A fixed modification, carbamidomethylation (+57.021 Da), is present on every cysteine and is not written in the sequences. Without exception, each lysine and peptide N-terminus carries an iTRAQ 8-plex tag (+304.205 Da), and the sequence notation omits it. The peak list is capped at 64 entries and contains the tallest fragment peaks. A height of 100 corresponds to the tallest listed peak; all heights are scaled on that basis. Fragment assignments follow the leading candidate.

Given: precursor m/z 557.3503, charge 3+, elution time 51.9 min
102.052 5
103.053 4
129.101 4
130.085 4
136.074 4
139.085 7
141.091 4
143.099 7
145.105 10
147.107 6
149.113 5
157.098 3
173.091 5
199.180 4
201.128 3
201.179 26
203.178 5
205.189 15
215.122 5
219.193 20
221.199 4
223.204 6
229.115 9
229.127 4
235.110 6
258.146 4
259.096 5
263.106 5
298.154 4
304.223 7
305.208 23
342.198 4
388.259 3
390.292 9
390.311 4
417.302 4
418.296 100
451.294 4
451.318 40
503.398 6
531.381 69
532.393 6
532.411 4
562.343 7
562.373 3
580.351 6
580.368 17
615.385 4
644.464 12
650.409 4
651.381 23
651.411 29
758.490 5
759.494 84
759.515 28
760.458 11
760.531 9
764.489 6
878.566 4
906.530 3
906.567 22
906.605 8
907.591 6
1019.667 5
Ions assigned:
451.318 y1 +K
580.368 y2 +E
651.411 y3 +A
764.489 y4 +I
418.296 b1 +L
531.381 b2 +I
644.464 b3 +I
759.494 b4 +D
906.567 b5 +F
562.343 y2-H2O
878.566 a5
235.110 DF-CO internal
263.106 DF internal
Top candidate: LIIDFIAEK
Confidence: 0.99
Molecular formula: C65[13C]14H132N16[15N]2O20 | Monoisotopic mass: 1669.0276 Da | Error: +0.9 ppm | Bonds covered: 8 of 8 | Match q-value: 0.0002 | Order taken from the database: none

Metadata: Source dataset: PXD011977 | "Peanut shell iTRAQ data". The biological material was derived from Arachis hypogaea. The sample: run type: fraction series; material: shell; extract: high-pH reversed-phase peptide fraction; itraq channels: mixed treatment conditions. The peptides result from digestion with trypsin. Tandem mass spectra were obtained on TripleTOF 5600.